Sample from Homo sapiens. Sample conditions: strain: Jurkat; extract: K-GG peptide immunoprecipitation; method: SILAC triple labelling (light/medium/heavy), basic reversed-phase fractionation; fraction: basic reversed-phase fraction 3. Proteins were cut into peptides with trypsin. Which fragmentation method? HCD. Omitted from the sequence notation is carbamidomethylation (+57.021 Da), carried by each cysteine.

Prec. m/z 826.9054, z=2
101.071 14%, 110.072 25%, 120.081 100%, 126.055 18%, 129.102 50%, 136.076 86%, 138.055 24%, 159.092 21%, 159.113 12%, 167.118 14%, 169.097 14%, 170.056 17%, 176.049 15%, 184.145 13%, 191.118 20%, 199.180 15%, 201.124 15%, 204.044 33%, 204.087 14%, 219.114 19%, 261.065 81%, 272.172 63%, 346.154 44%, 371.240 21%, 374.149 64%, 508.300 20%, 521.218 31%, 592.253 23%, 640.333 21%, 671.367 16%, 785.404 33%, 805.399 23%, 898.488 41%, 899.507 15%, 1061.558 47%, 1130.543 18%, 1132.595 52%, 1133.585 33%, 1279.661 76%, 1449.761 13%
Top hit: (carb)-CGIFAYLNYHVPR
Assignment confidence: confident
Mods: carbamylation on the N-terminus; Chemical formula: C76H109N21O19S; Monoisotopic mass: 1651.7929 Da; Explained intensity: 74%; Bond coverage: 11 of 12; Neutral mass: 1651.796 Da; Stretches of unproven order: P12-R13
Peaks accounted for: 110.072 -> imm. H; 120.081 -> imm. F; 136.076 -> imm. Y; 176.049 -> a1; 191.118 -> internal FA-CO; 204.044 -> b1; 219.114 -> internal FA; 261.065 -> b2; 272.172 -> y2; 346.154 -> a3; 371.240 -> y3; 374.149 -> b3; 508.300 -> y4; 521.218 -> b4; 592.253 -> b5; 640.333 -> y10++; 671.367 -> y5; 785.404 -> y6; 898.488 -> y7; 1061.558 -> y8; 1132.595 -> y9; 1279.661 -> y10; 1449.761 -> y12